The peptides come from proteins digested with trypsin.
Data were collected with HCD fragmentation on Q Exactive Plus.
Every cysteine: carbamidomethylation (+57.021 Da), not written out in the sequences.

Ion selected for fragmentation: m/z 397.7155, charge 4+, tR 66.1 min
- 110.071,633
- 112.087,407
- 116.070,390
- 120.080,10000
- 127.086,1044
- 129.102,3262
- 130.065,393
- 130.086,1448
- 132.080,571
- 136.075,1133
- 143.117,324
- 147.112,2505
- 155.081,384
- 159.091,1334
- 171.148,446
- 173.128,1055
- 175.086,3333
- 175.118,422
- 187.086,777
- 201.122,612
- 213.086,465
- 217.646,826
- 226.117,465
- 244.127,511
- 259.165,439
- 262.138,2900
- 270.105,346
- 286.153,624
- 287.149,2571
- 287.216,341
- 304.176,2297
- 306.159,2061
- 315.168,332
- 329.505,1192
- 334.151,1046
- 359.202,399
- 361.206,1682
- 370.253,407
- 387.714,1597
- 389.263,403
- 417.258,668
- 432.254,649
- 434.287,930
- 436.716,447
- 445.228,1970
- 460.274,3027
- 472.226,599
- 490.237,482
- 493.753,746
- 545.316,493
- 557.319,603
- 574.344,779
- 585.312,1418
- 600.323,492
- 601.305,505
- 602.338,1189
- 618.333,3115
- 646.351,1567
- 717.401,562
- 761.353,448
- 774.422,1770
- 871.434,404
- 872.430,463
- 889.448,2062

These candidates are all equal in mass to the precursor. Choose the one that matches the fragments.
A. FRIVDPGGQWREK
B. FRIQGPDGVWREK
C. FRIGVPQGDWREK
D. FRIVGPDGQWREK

Select B (FRIQGPDGVWREK).

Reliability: confident, 99%
Annotated peaks: y1 = 147.112, y3 = 432.254, y4 = 618.333, y5 = 717.401, y5 2+ = 359.202, y6 = 774.422, y6 2+ = 387.714, y7 = 889.448, y7 2+ = 445.228, y8 2+ = 493.753, y8 3+ = 329.505, b2 = 304.176, b3 = 417.258, b4 = 545.316, b5 = 602.338, b8 = 871.434, y1-H2O = 129.102, y1-NH3 = 130.086, y4-H2O = 600.323, y4-NH3 = 601.305, y7-NH3 = 872.430, y7-NH3 2+ = 436.716, b2-NH3 = 287.149, b5-NH3 = 585.312, a3 = 389.263, a5 = 574.344, internal GP-CO = 127.086, internal GP = 155.081, internal PD = 213.086, internal GPD = 270.105, internal VW = 286.153, internal WRE = 472.226, imm(R-NH3) = 112.087, imm(F) = 120.080, imm(W) = 159.091